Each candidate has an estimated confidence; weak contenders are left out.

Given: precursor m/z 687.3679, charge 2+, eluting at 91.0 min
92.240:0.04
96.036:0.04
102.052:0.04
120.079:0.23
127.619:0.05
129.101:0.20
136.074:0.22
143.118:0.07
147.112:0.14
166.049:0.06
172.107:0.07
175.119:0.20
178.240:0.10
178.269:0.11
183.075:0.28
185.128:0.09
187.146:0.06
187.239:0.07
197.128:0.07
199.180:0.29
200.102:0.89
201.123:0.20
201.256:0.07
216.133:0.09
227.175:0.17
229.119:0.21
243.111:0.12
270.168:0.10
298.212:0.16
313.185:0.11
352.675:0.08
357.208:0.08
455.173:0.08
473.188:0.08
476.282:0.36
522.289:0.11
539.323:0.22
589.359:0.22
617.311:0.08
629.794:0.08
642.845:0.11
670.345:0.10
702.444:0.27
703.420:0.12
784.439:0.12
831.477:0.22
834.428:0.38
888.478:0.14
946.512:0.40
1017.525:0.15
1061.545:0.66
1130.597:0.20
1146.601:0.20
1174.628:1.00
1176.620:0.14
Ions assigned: 175.119 = y1 +R, 476.282 = y4 +STI, 589.359 = y5 +I, 702.444 = y6 +L, 831.477 = y7 +E, 946.512 = y8 +D, 1061.545 = y9 +D, 1174.628 = y10 +L, 200.102 = b2 +AQ, 313.185 = b3 +L, 642.845 = y11-H2O²⁺, 183.075 = b2-NH3, 172.107 = a2, 199.180 = int(LI-CO), 201.123 = int(IS), 227.175 = int(LI), 229.119 = int(LD), 473.188 = int(LDDE)
Ranking:
#1 AQLDDELISTIR, confident, 99%
Elemental formula: C58H100N16O22; Calculated monoisotopic mass: 1372.7198 Da; Mass error: +1.0 ppm; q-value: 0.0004; Neutral mass: 1372.721 Da

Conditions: Sample details: organism: Saccharomyces cerevisiae. Proteins were subjected to digestion with trypsin. How were the ions fragmented? By HCD.